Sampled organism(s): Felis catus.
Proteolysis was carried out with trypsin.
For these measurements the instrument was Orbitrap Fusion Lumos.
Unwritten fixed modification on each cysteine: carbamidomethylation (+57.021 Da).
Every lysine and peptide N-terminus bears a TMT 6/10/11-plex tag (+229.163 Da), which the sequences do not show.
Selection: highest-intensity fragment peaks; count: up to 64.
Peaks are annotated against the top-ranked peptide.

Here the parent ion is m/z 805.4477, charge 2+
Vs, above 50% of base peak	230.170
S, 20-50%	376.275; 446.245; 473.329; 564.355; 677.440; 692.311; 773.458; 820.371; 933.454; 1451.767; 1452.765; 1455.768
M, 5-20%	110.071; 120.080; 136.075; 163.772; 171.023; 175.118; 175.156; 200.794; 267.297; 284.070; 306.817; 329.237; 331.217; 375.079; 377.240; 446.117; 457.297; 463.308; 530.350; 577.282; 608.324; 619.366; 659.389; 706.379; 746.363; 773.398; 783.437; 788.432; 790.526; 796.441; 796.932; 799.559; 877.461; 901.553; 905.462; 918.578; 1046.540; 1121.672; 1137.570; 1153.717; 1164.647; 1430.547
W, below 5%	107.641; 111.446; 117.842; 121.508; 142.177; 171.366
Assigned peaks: 230.170 = intact tag | 331.217 = b1 | 376.275 = y1 | 446.245 = b2 | 463.308 = y2 | 564.355 = y3 | 577.282 = b3 | 677.440 = y4 | 692.311 = b4 | 790.526 = y5 | 796.441 = precursor-H2O²⁺ | 796.932 = precursor-NH3²⁺ | 820.371 = b5 | 901.553 = y6-NH3 | 905.462 = a6 | 918.578 = y6 | 933.454 = b6 | 1046.540 = b7 | 1164.647 = y8
ID: TDMDQIITSK
Match probability: 0.99
Modifications: only the fixed ones
Formula: C63[13C]8H122N14[15N]2O23S
Precursor mass error: +0.6 ppm
Share of listed intensity explained: 51%
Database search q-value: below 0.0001
Taxon: Felis catus
Observed mass: 1608.881 Da